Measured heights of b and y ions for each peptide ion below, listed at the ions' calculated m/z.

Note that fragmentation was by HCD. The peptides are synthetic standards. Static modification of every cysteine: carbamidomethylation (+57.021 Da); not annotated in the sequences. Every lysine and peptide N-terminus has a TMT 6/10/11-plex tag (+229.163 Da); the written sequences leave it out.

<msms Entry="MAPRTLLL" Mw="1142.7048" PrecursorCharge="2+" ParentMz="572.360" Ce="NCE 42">
<mass_to_charge>132.102 245.186 343.204 361.211 393.728 432.248 450.270 506.812 529.301 615.419 685.402 712.472 783.509 899.533</mass_to_charge>
<rel>10.0 20.0 36.0 48.0 17.0 100.0 15.0 12.0 5.0 2.0 1.0 17.0 18.0 2.0</rel>
<ion>"y1" "y2" "b4(2+)" "b1" "b5(2+)" "b2" "b6(2+)" "b7(2+)" "b3" "y5" "b4" "y6" "y7" "b6"</ion>
</msms>

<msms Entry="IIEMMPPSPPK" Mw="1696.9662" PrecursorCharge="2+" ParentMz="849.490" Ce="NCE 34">
<mass_to_charge>343.254 376.276 426.263 456.338 473.328 570.381 585.381 657.413 716.421 754.466 847.462 851.519 944.515 982.559 1113.600 1128.599 1242.642 1355.726</mass_to_charge>
<rel>32.0 25.0 15.0 21.0 12.0 70.0 44.0 16.0 66.0 17.0 79.0 100.0 3.0 8.0 3.0 7.0 3.0 3.0</rel>
<ion>"b1" "y1" "y6(2+)" "b2" "y2" "y3" "b3" "y4" "b4" "y5" "b5" "y6" "b6" "y7" "y8" "b8" "y9" "y10"</ion>
</msms>

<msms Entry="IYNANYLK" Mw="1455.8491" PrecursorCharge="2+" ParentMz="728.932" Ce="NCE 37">
<mass_to_charge>343.254 376.276 506.318 620.361 652.423 691.398 766.466 805.441 837.503 951.546 968.504 1081.588 1114.609</mass_to_charge>
<rel>84.0 100.0 33.0 40.0 27.0 23.0 27.0 39.0 22.0 22.0 32.0 18.0 41.0</rel>
<ion>"b1" "y1" "b2" "b3" "y3" "b4" "y4" "b5" "y5" "y6" "b6" "b7" "y7"</ion>
</msms>

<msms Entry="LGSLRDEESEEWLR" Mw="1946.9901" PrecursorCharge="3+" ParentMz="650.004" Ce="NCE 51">
<mass_to_charge>175.119 288.203 343.254 378.750 400.276 436.264 474.282 487.308 500.785 565.306 600.392 603.325 608.822 673.344 732.367 819.400 871.520 948.442 1077.485 1192.512</mass_to_charge>
<rel>100.0 14.0 29.0 3.0 41.0 7.0 19.0 64.0 6.0 8.0 14.0 10.0 5.0 4.0 3.0 10.0 2.0 4.0 4.0 4.0</rel>
<ion>"y1" "y2" "b1" "b5(2+)" "b2" "b6(2+)" "y3" "b3" "b7(2+)" "b8(2+)" "b4" "y4" "b9(2+)" "b10(2+)" "y5" "y6" "b6" "y7" "y8" "y9"</ion>
</msms>

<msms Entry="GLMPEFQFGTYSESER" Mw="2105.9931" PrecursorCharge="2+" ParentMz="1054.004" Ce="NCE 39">
<mass_to_charge>175.119 287.192 304.162 391.194 400.276 520.236 531.316 607.268 628.369 757.412 770.332 871.379 904.480 928.401 1032.539 1075.469 1179.607 1203.528 1236.628 1337.676 1350.596 1479.639 1576.691 1707.732</mass_to_charge>
<rel>28.0 47.0 4.0 23.0 100.0 4.0 66.0 6.0 2.0 19.0 4.0 2.0 8.0 8.0 11.0 7.0 2.0 5.0 2.0 2.0 10.0 2.0 19.0 4.0</rel>
<ion>"y1" "b1" "y2" "y3" "b2" "y4" "b3" "y5" "b4" "b5" "y6" "y7" "b6" "y8" "b7" "y9" "b8" "y10" "b9" "b10" "y11" "y12" "y13" "y14"</ion>
</msms>

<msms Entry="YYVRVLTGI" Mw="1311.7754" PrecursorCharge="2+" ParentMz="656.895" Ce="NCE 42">
<mass_to_charge>132.102 189.123 290.171 393.234 406.237 455.771 512.313 556.297 562.837 591.348 655.365 658.425 757.493 811.466 910.535 920.556</mass_to_charge>
<rel>20.3 31.1 16.2 55.4 62.2 9.5 9.5 100.0 5.4 10.8 52.7 8.1 10.8 2.7 2.7 29.7</rel>
<ion>"y1" "y2" "y3" "b1" "b4(2+)" "b5(2+)" "b6(2+)" "b2" "b7(2+)" "b8(2+)" "b3" "y6" "y7" "b4" "b5" "y8"</ion>
</msms>

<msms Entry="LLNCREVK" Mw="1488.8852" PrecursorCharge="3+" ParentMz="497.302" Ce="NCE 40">
<mass_to_charge>343.254 376.276 380.748 443.760 456.338 460.763 475.344 508.281 517.784 557.816 570.381 574.326 604.387 730.412</mass_to_charge>
<rel>51.0 100.0 4.0 18.0 39.0 7.0 51.0 13.0 8.0 4.0 37.0 21.0 38.0 10.0</rel>
<ion>"b1" "y1" "y4(2+)" "b5(2+)" "b2" "y5(2+)" "y2" "b6(2+)" "y6(2+)" "b7(2+)" "b3" "y7(2+)" "y3" "b4"</ion>
</msms>

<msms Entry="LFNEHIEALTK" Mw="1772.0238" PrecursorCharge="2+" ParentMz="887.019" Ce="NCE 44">
<mass_to_charge>343.254 376.276 435.737 477.323 490.323 492.279 556.801 590.407 604.366 661.445 733.408 790.487 870.467 903.571 983.551 1040.630 1112.594 1183.631 1430.784</mass_to_charge>
<rel>71.0 100.0 6.0 21.0 20.0 3.0 3.0 10.0 31.0 12.0 48.0 15.0 27.0 9.0 7.0 3.0 11.0 3.0 3.0</rel>
<ion>"b1" "y1" "b5(2+)" "y2" "b2" "b6(2+)" "b7(2+)" "y3" "b3" "y4" "b4" "y5" "b5" "y6" "b6" "y7" "b7" "b8" "y10"</ion>
</msms>

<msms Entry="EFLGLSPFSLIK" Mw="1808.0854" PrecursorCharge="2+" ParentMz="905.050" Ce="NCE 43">
<mass_to_charge>359.213 376.276 489.360 506.281 602.444 619.365 676.387 689.476 789.471 836.544 876.503 933.597 1020.629 1120.624 1190.735 1207.656 1320.740</mass_to_charge>
<rel>100.0 77.0 41.0 91.0 18.0 51.0 99.0 19.0 53.0 8.0 53.0 40.0 14.0 4.0 9.0 8.0 4.0</rel>
<ion>"b1" "y1" "y2" "b2" "y3" "b3" "b4" "y4" "b5" "y5" "b6" "y6" "y7" "b8" "y9" "b9" "b10"</ion>
</msms>

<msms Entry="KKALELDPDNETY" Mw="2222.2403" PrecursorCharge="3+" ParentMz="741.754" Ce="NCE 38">
<mass_to_charge>182.081 283.129 294.218 472.847 508.365 564.907 587.428 629.429 685.971 743.484 792.010 849.524 906.545 971.067 1257.850</mass_to_charge>
<rel>34.0 22.0 1.0 5.0 9.0 9.0 4.0 34.0 10.0 100.0 1.0 17.0 8.0 2.0 1.0</rel>
<ion>"y1" "y2" "b1(2+)" "b2(2+)" "b3(2+)" "b4(2+)" "b1" "b5(2+)" "b6(2+)" "b7(2+)" "b8(2+)" "b9(2+)" "b10(2+)" "b11(2+)" "b5"</ion>
</msms>

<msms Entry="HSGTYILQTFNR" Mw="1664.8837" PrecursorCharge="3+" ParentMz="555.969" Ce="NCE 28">
<mass_to_charge>175.119 256.145 289.162 306.669 367.229 388.200 389.714 436.230 444.742 501.285 511.283 537.278 606.822 612.330 665.337 775.394 778.421 888.478 891.505 1001.562</mass_to_charge>
<rel>11.0 5.0 6.0 19.0 8.0 81.0 6.0 23.0 57.0 15.0 10.0 73.0 8.0 35.0 100.0 77.0 85.0 38.0 14.0 9.0</rel>
<ion>"y1" "b3(2+)" "y2" "b4(2+)" "b1" "b5(2+)" "y6(2+)" "y3" "b6(2+)" "b7(2+)" "b3" "y4" "y10(2+)" "b4" "y5" "b5" "y6" "b6" "y7" "b7"</ion>
</msms>

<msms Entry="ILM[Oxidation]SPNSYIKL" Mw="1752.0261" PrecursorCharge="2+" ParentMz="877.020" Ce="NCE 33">
<mass_to_charge>343.254 456.338 489.360 602.444 603.374 690.406 765.507 811.473 852.539 1063.635 1150.667</mass_to_charge>
<rel>100.0 63.6 45.5 18.2 27.3 18.2 18.2 36.4 18.2 36.4 18.2</rel>
<ion>"b1" "b2" "y2" "y3" "b3" "b4" "y4" "b10(2+)" "y5" "y7" "y8"</ion>
</msms>